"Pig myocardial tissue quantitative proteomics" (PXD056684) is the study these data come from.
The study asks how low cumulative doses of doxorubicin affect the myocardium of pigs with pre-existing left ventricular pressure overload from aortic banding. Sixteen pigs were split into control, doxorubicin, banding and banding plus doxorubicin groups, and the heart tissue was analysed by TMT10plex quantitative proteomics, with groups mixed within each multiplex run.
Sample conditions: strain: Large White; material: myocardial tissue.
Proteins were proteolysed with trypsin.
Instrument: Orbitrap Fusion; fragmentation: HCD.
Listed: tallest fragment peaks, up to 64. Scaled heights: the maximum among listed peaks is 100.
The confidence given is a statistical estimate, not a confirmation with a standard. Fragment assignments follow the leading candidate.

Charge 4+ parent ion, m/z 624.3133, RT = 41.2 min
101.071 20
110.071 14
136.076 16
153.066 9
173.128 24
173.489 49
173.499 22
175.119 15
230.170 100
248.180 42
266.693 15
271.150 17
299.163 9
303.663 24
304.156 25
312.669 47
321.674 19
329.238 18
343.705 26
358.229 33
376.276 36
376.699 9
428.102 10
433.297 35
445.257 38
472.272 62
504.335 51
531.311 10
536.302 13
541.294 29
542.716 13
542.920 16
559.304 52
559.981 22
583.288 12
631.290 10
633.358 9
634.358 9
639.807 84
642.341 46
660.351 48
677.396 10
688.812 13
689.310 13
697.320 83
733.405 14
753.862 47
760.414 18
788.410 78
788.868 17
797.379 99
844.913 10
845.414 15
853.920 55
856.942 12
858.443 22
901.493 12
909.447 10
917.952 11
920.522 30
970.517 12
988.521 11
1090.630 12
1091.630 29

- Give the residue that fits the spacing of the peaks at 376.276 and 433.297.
  The spacing comes out at 57.021. That corresponds to glycine (G), residue mass 57.021.

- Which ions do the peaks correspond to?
  m/z 376.28: y1+ +K[TMT6plex]
m/z 433.30: y2+ +G
m/z 504.34: y3+ +A
m/z 733.41: y5+ +ND
m/z 445.26: y6++ +R
m/z 639.81: y9++ +NC[Carbamidomethyl]D
m/z 697.32: y10++ +D
m/z 753.86: y11++ +I
m/z 797.38: y12++ +S
m/z 853.92: y13++ +L
m/z 917.95: y14++ +Q
m/z 358.23: b2+ +[TMT6plex]-GA
m/z 472.27: b3+ +N
m/z 559.30: b4+ +S
m/z 660.35: b5+ +T
m/z 788.41: b6+ +Q
m/z 901.49: b7+ +L
m/z 988.52: b8+ +S
m/z 631.29: y9-NH3++
m/z 688.81: y10-NH3++
m/z 788.87: y12-NH3++
m/z 844.91: y13-H2O++
m/z 845.41: y13-NH3++
m/z 541.29: b4-H2O+
m/z 642.34: b5-H2O+
m/z 970.52: b8-H2O+
m/z 531.31: a4+
m/z 760.41: a6+
m/z 271.15: internal RN
m/z 101.07: imm(Q)
m/z 230.17: intact tag
m/z 689.31: y10-NH3++ M+1

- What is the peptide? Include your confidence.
  [TMT6plex]-GANSTQLSIDNC[Carbamidomethyl]DRNDAGK[TMT6plex] (secure, 99%)

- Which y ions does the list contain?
  y1, y2, y3, y5, y6, y9, y10, y11, y12, y13 and y14.

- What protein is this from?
  Titin (A0A480SN35), residues 18849 to 18867 (not unique: other genes encoding it, 19).

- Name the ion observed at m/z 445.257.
  The signal at m/z 445.257 is annotated y6++: the last 6 residues (RNDAGK), charge 2+.

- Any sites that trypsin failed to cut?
  Missed after R14; count 1.